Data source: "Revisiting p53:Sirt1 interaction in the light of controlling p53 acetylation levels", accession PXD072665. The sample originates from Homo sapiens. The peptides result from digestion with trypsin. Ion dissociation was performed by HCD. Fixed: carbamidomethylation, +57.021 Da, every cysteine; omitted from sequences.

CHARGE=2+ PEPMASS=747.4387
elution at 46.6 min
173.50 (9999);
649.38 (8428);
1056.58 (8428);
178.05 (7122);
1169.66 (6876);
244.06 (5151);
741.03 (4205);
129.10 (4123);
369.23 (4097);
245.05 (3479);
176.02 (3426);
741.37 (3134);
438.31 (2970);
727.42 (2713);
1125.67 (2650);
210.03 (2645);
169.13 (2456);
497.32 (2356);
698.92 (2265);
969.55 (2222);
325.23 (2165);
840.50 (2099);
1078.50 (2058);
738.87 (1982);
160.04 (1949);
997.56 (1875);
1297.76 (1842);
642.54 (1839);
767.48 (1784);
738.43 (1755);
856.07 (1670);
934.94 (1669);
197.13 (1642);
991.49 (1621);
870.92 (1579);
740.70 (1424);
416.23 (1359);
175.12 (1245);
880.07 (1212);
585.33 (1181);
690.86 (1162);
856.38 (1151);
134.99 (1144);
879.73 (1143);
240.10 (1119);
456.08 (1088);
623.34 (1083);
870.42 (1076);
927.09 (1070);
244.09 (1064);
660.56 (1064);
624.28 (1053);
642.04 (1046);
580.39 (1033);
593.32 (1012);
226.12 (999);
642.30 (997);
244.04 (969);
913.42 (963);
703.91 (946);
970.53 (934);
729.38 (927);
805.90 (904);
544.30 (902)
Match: PVKLSEITEKPPR (prob. 99%)
Formula: C67H116N18O20; Calculated monoisotopic mass: 1492.8613 Da; Error: +1.0 ppm; Matched intensity: 41%; Termini: one end was not made by the enzyme
Fragment ions: a(2) (169.13); y(1) (175.12); b(2) (197.13); b(3) (325.23); y(3) (369.23); b(4) (438.31); y(4) (497.32); y(10)^2 (585.33); y(11)^2 (649.38); y(12)^2 (698.92); y(6) (727.42); precursor-H2O^2 (738.43); b(7) (767.48); y(7) (840.50); y(8) (969.55); b(9) (997.56); y(9) (1056.58); b(10) (1125.67); y(10) (1169.66); y(11) (1297.76)